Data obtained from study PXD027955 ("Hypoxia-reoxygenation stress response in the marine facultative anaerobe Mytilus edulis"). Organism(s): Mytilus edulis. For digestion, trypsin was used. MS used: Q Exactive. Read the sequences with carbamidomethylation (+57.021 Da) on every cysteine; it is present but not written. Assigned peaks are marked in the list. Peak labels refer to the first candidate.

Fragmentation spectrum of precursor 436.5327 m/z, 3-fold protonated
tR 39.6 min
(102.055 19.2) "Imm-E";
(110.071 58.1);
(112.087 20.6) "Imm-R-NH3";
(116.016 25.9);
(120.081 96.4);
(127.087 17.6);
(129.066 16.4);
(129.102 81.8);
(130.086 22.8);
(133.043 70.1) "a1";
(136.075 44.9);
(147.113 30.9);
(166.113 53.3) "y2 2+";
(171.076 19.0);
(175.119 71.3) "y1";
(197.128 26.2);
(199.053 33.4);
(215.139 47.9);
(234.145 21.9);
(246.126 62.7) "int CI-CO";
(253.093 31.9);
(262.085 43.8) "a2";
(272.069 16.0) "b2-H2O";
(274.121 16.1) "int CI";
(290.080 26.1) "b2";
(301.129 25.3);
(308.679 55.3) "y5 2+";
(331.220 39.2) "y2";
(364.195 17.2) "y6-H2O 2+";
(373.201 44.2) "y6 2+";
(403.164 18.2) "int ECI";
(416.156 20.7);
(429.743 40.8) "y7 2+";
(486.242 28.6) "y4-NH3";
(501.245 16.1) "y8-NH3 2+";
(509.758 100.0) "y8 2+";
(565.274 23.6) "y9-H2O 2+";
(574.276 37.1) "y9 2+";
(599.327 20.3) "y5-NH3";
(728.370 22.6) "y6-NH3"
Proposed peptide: CECIELGDRR (prob. 99%)
Chemical formula: C50H86N18O19S2 | Share of listed intensity explained: 58% | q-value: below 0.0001 | Species: Mytilus edulis | Neutral mass: 1306.576 Da | Residues whose order the peaks leave open: L6-D8